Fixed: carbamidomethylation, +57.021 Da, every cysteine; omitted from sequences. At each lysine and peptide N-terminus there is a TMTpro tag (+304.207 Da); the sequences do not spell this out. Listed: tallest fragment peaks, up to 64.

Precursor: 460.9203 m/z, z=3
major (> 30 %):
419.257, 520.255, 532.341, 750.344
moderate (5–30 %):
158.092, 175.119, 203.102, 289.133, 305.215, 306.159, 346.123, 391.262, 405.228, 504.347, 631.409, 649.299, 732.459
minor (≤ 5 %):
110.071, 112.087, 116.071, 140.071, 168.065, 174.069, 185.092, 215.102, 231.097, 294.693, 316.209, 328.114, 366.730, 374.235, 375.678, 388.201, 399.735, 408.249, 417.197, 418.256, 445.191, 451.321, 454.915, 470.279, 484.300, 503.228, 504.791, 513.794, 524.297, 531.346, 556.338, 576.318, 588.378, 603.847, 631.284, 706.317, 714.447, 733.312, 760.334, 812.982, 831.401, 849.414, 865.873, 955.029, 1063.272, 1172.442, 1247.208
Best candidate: NLVTEDVMR - 99%
Modifications: only the fixed ones; Molecular formula: C52[13C]7H102N14[15N]2O19S; Precursor error: -0.9 ppm; Backbone bonds with an ion: 8 of 8; Protein's organism: Homo sapiens
Fragment annotation: 112.087 (immonium R-NH3) | 158.092 (y(1)-NH3) | 175.119 (y(1)) | 203.102 (internal-TE-CO) | 215.102 (internal-DV) | 231.097 (internal-TE) | 289.133 (y(2)-NH3) | 305.215 (whole tag) | 306.159 (y(2)) | 328.114 (internal-TED-H2O) | 346.123 (internal-TED) | 375.678 (y(6) 2+) | 388.201 (y(3)-NH3) | 391.262 (a(1)) | 405.228 (y(3)) | 419.257 (b(1)) | 445.191 (internal-VTED) | 454.915 (precursor-H2O 3+) | 503.228 (y(4)-NH3) | 504.347 (a(2)) | 520.255 (y(4)) | 532.341 (b(2)) | 631.284 (y(5)-H2O) | 631.409 (b(3)) | 649.299 (y(5)) | 714.447 (b(4)-H2O) | 732.459 (b(4)) | 733.312 (y(6)-NH3) | 750.344 (y(6)) | 831.401 (y(7)-H2O) | 849.414 (y(7))

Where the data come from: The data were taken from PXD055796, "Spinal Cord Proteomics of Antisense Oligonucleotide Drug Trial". The sample material stems from Homo sapiens. Sample conditions: run type: fraction series; material: spinal cord tissue; extract: high-pH reversed-phase peptide fraction; fraction: 62. Enzymatic digestion was performed using trypsin. Instrument: Orbitrap Astral, HCD.